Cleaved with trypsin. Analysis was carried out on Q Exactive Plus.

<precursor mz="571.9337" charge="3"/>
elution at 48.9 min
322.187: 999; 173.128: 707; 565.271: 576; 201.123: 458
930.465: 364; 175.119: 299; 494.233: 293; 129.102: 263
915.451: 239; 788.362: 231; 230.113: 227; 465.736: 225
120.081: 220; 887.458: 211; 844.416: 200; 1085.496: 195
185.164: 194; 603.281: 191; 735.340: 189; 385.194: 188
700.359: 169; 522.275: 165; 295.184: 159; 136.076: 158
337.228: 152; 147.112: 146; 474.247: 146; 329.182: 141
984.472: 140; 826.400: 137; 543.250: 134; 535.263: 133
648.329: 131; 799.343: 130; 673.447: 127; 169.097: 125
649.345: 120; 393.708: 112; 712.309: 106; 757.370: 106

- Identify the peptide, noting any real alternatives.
  SLERPSSSASM(+15.99)AGDFR (confidence 0.99)

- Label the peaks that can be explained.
  322.187  y2
173.128  a2
565.271  y5
201.123  b2
175.119  y1
494.233  y4
915.451  b9
120.081  imm F
887.458  a9
844.416  b8
735.340  y7-CH4SO
984.472  b10-H2O
826.400  b8-H2O
799.343  y7
712.309  y6